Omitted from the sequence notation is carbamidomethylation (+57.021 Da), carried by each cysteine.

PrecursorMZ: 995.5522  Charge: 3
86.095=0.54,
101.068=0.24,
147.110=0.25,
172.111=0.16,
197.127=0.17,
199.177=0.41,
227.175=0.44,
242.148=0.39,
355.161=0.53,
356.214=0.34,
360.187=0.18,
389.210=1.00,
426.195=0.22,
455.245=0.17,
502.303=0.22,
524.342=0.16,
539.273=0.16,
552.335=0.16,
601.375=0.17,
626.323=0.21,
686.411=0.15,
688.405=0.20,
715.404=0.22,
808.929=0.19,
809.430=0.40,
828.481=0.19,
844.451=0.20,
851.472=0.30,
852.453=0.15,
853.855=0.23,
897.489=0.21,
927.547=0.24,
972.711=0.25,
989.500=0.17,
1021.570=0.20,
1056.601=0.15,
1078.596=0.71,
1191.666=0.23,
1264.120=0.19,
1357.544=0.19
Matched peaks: 389.210 y3 +NQK; 502.303 y4 +L; 601.375 y5 +V; 688.405 y6 +S; 851.472 y7 +Y; 1021.570 y9 +GI; 1078.596 y10 +G; 1191.666 y11 +L; 808.929 y15++; 844.451 y16++ +A; 227.175 b2 +LL; 356.214 b3 +E; 552.335 b5 +PV; 715.404 b6 +Y; 828.481 b7 +L; 927.547 b8 +V; 1056.601 b9 +E; 199.177 a2; 524.342 a5; 197.127 internal-PV; 242.148 internal-IQ; 355.161 internal-PEQ; 426.195 internal-QAPE; 86.095 imm. L/I
Potential peptides:
1. LLEPVYLVEIQAPEQALGGIYSVLNQK (prob. 0.99)
Modifications: none | Calculated mass: 2983.6270 Da | Mass error: +2.6 ppm | Intensity explained: 69% | Measured neutral mass: 2983.635 Da

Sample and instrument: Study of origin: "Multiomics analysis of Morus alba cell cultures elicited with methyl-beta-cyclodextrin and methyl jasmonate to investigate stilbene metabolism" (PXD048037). This one is from Morus alba. Morus alba cell suspension cultures were elicited with methyl-beta-cyclodextrin plus methyl jasmonate to study stilbene biosynthesis. Elicited and control cultures were sampled over a time course, and label-free proteomics was run at 24, 48 and 72 hours alongside RNA-seq used to reannotate the genome. Sample details: material: suspension culture cells; extract: total protein, phenol extraction, tryptic digest. Proteolytic enzyme: trypsin. The measurements used 6550 iFunnel Q-TOF LC/MS as the mass spectrometer and CID for fragmentation.